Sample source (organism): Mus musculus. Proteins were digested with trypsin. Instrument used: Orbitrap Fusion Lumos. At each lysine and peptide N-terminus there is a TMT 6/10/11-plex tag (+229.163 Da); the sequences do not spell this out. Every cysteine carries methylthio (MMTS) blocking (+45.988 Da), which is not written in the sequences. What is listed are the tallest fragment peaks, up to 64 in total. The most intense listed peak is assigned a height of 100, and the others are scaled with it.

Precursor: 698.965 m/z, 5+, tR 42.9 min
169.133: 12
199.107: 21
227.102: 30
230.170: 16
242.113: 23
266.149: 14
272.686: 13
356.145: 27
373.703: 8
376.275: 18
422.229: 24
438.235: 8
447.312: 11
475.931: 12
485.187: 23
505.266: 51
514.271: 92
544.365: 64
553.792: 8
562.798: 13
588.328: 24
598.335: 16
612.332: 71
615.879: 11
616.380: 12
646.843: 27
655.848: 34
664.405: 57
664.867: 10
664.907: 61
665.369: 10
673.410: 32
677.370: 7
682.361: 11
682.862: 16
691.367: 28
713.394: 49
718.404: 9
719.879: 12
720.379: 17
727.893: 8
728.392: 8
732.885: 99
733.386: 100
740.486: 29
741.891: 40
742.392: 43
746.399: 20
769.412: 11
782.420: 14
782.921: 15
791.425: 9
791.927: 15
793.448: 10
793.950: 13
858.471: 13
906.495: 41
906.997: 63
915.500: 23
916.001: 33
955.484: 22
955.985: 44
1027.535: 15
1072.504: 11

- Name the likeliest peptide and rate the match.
  RSDSAPPSPVSATVPEEEPPAPRS[+79.9663]PVPAK [99%]

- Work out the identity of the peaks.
  199.107 PE-CO internal, 227.102 PE internal, 230.170 cleaved tag, 266.149 APP internal, 272.686 y3++, 356.145 PEE internal, 373.703 b5++, 376.275 y1, 422.229 b6++, 447.312 y2, 475.931 y11+++, 485.187 PEEE internal, 505.266 b8-H2O++, 514.271 b8++, 544.365 y3, 553.792 b9-H2O++, 562.798 b9++, 588.328 b3, 612.332 b10++, 615.879 y10-H3PO4++, 616.380 y10-H3PO4++ isotope, 646.843 b11-H2O++, 655.848 b11++, 664.405 y11-H3PO4++, 664.867 y10++, 664.907 y11-H3PO4++ isotope, 665.369 y10++ isotope, 682.361 b12-H2O++, 682.862 b12-H2O++ isotope, 691.367 b12++, 713.394 y11++, 718.404 a5, 728.392 b5-H2O, 732.885 b13-H2O++, 733.386 b13-H2O++ isotope, 740.486 y5, 741.891 b13++, 742.392 b13++ isotope, 746.399 b5, 782.420 b14-H2O++, 782.921 b14-H2O++ isotope, 791.425 b14++, 791.927 b14++ isotope, 793.448 y13-H3PO4++, 793.950 y13-H3PO4++ isotope, 906.495 y15-H3PO4++, 906.997 y15-H3PO4++ isotope, 955.484 y15++, 955.985 y15++ isotope, 1027.535 b8